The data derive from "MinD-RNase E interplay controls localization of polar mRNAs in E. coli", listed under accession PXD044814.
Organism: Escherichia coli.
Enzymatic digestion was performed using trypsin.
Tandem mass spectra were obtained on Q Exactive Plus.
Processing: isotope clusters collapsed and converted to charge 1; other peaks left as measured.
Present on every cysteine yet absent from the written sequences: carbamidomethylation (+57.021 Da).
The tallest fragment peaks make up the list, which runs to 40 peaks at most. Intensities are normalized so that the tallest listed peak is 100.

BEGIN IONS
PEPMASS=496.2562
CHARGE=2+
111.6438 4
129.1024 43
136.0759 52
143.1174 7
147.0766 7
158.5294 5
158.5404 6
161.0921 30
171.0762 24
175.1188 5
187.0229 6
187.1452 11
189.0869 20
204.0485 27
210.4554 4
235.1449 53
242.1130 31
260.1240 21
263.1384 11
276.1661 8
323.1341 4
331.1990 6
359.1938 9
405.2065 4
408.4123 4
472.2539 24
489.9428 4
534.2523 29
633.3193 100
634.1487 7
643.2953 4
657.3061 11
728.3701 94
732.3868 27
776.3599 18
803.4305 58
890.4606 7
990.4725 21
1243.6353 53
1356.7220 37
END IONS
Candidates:
  TSAVVEETR - firm
Mods: none
Chemical formula: C40H70N12O17
Bonds covered: 8 of 8
From protein: Protein HemX (hemX, P09127)
Taxon: Escherichia coli
Precursor neutral mass: 990.498 Da
Marked peaks: a2 161.0921, b2-H2O 171.0762, y1 175.1188, b2 189.0869, b3-H2O 242.1130, b3 260.1240, y2 276.1661, a4 331.1990, b4 359.1938, y3 405.2065, y4 534.2523, y5 633.3193, y6 732.3868, y7 803.4305, y8 890.4606